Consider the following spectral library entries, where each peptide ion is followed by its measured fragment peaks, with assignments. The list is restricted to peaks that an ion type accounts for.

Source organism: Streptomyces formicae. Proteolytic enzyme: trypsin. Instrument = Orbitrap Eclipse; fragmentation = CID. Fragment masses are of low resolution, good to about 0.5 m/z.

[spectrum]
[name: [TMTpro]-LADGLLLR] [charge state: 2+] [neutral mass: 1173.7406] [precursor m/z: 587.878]
418.34 (269) "b1"
472.30 (131) "b2-NH3"
489.33 (765) "b2"
571.35 (720) "y5"
579.37 (999) "precursor-H2O++"
604.38 (486) "b3"
Confidence: highly likely, 85%

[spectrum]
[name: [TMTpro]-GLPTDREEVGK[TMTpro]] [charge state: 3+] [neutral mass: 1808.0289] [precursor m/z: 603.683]
451.28 (353) "y1"
472.81 (201) "b6++"
475.30 (414) "b2"
508.30 (437) "y2"
511.30 (999) "y6++"
537.33 (294) "b7++"
568.79 (301) "y7++"
597.82 (324) "precursor-H2O+++"
607.47 (157) "y3"
667.92 (209) "y9++"
679.84 (180) "b10++"
788.49 (692) "b5"
789.55 (421) "b5 M+1"
Confidence: almost certain, 99%